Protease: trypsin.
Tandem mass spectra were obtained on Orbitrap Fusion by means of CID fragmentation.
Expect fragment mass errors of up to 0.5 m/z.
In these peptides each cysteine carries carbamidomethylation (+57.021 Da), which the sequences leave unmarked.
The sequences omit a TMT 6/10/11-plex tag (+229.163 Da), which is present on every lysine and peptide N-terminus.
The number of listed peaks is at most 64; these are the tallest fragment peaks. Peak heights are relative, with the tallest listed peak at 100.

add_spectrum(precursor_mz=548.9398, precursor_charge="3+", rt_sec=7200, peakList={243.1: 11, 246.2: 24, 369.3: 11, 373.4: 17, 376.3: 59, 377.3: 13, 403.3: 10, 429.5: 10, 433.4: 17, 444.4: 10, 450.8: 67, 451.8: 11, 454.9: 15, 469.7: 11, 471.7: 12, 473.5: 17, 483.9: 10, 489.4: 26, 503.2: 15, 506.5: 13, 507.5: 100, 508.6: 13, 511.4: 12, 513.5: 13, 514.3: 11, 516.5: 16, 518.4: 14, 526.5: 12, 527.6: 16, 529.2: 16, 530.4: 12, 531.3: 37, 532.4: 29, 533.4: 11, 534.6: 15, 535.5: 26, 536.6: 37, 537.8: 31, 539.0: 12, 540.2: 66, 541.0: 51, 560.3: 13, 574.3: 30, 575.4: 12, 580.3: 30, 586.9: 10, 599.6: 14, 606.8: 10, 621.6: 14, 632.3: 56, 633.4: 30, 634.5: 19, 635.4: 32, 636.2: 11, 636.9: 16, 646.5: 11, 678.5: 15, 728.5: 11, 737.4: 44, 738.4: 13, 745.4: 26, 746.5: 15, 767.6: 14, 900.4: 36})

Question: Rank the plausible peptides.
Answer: {"DSAAYYLNDLDR": "99%"}

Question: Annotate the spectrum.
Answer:
- 373.4: y6^2
- 403.3: y3
- 450.8: b6^2
- 454.9: y7^2
- 503.2: b3
- 507.5: b7^2
- 518.4: y4
- 536.6: y8^2
- 574.3: b4
- 575.4: b4 M+1
- 632.3: y5
- 633.4: y5 M+1
- 678.5: b10^2
- 737.4: b5
- 738.4: b5 M+1
- 745.4: y6
- 746.5: y6 M+1
- 900.4: b6

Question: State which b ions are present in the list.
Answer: b3, b4, b5, b6, b7 and b10.

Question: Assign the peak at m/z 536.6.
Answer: mz=536.6; ion=y8^2; description=the last 8 residues (YYLNDLDR), charge 2+